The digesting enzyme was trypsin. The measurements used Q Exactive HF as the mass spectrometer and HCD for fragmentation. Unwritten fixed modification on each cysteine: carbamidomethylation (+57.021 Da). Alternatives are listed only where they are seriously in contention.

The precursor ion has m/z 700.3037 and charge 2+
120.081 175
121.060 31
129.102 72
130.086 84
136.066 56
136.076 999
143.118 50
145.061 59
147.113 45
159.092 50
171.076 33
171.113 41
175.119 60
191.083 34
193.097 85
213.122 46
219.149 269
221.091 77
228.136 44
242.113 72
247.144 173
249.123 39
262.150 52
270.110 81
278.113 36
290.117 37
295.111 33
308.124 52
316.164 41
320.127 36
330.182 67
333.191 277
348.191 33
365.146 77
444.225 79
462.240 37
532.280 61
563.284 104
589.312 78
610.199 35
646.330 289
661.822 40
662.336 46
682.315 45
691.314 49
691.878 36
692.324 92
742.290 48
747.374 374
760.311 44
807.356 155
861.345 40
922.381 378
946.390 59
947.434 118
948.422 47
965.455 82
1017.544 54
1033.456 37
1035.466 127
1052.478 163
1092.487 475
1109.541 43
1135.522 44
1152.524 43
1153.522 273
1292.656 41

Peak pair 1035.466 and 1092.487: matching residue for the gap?
The separation is 57.021, consistent with glycine (G) at residue mass 57.021.

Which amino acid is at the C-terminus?
K, that is, lysine.

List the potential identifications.
- SGYGLDDETEWK 99%

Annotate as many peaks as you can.
129.102 y1-H2O, 130.086 y1-NH3, 136.076 imm(Y), 143.118 GL-CO internal, 145.061 b2, 147.113 y1, 159.092 imm(W), 171.113 GL internal, 193.097 GY-CO internal, 221.091 GY internal, 278.113 GYG internal, 290.117 b3-H2O, 308.124 b3, 316.164 y2-NH3, 333.191 y2, 365.146 b4, 444.225 y3-H2O, 462.240 y3, 563.284 y4, 692.324 y5, 807.356 y6, 922.381 y7, 1035.466 y8, 1092.487 y9

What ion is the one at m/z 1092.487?
The ion at m/z 1092.487 is y9, corresponding to the last 9 residues (GLDDETEWK), charge 1+.

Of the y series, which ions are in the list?
y1, y2, y3, y4, y5, y6, y7, y8 and y9.

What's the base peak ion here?
m/z 136.076: imm(Y), the immonium ion of tyrosine.

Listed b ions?
b2, b3 and b4.